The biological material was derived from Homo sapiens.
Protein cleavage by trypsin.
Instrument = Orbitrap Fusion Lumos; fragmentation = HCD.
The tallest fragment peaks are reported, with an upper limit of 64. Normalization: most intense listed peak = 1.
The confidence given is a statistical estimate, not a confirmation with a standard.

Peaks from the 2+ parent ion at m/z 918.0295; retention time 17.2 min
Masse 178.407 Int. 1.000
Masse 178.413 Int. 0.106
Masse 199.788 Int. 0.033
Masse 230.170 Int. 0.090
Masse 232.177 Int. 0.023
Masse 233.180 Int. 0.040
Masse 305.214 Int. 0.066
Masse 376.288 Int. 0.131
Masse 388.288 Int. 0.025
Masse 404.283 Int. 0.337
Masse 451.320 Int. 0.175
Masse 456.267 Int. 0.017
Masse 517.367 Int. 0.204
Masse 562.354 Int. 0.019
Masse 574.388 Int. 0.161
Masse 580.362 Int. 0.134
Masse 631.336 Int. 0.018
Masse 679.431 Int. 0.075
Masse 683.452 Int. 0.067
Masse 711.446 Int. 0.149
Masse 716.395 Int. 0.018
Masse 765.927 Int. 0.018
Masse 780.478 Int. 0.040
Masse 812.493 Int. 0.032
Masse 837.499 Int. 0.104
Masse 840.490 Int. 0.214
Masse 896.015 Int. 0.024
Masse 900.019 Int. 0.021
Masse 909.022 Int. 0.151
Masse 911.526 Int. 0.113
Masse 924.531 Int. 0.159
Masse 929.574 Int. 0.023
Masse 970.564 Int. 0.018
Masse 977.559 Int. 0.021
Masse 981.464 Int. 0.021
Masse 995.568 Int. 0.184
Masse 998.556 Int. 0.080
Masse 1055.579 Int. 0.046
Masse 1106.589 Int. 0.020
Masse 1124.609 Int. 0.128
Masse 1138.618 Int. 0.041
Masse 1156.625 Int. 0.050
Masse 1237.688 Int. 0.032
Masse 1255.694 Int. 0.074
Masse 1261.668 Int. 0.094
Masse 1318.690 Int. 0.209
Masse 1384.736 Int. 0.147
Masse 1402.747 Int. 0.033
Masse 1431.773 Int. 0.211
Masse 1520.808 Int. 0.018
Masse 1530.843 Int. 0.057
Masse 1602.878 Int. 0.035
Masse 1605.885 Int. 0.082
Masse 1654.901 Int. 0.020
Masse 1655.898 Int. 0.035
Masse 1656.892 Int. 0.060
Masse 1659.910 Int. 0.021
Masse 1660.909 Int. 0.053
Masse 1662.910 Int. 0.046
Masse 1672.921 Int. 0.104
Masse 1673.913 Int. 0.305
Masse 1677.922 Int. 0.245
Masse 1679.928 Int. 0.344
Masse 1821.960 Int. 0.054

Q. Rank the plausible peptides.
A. (tmtpro)-VLGHEASGTVEK(tmtpro) (prob. 0.99)

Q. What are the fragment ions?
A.
404.283: b1
840.490: b5
1431.773: y11
1318.690: y10
517.367: b2
995.568: y7
451.320: y1
574.388: b3
924.531: y6
909.022: parent-18^2
711.446: b4
1384.736: b11
580.362: y2
376.288: a1
1124.609: y8
911.526: b6
837.499: y5
1261.668: y9
998.556: b7
679.431: y3
1255.694: b10
683.452: a4
305.214: intact tag
1156.625: b9
1055.579: b8
1138.618: b9-18
780.478: y4
1237.688: b10-18
812.493: a5
977.559: y7-18
562.354: y2-18
970.564: a7
631.336: y9^2
716.395: y11^2
456.267: b6^2

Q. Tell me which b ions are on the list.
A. b1, b2, b3, b4, b5, b6, b7, b8, b9, b10 and b11.